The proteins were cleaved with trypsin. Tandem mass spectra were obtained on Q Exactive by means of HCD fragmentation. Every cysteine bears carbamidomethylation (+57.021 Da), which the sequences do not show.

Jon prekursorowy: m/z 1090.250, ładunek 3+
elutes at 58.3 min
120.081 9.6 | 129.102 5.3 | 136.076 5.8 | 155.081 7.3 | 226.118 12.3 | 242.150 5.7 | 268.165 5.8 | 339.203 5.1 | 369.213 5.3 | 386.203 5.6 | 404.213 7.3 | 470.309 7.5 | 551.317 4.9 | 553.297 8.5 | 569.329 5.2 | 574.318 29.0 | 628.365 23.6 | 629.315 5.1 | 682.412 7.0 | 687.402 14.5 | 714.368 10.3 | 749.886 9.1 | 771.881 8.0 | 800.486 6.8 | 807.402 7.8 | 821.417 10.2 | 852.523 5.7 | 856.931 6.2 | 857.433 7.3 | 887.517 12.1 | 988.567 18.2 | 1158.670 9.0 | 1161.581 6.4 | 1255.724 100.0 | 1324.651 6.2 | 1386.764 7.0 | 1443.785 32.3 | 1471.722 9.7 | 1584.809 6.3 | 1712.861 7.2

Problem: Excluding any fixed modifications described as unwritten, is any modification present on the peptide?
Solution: None to report.

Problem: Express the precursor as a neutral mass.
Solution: Subtract 1.00728 from the m/z and multiply the result by 3: 3267.728 Da.

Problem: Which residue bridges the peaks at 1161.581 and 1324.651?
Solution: Here the gap is 163.070, a match for tyrosine (Y) with its residue mass of 163.063.

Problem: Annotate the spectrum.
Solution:
404.213 → y3 +QEK
574.318 → y5 +GI
687.402 → y6 +I
800.486 → y7 +L
887.517 → y8 +S
988.567 → y9 +T
1158.670 → y11 +GL
1255.724 → y12 +P
628.365 → y12++
1386.764 → y13 +M
1443.785 → y14 +G
553.297 → b5
1161.581 → b11
1324.651 → b12 +Y
1471.722 → b13 +F
1584.809 → b14 +L
821.417 → b15++ +G
1712.861 → b16 +A
856.931 → b16++
129.102 → y1-H2O
386.203 → y3-H2O
155.081 → internal PG
226.118 → internal PQ
242.150 → internal QL
268.165 → internal PGL
339.203 → internal PQL
369.213 → internal PGLT
569.329 → internal PGLTSL
120.081 → imm F
136.076 → imm Y
857.433 → b16++ iso1

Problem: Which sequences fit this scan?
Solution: VDPQLVDGHLSYFLGAIGMPGLTSLIGIQEK (prob. 99%)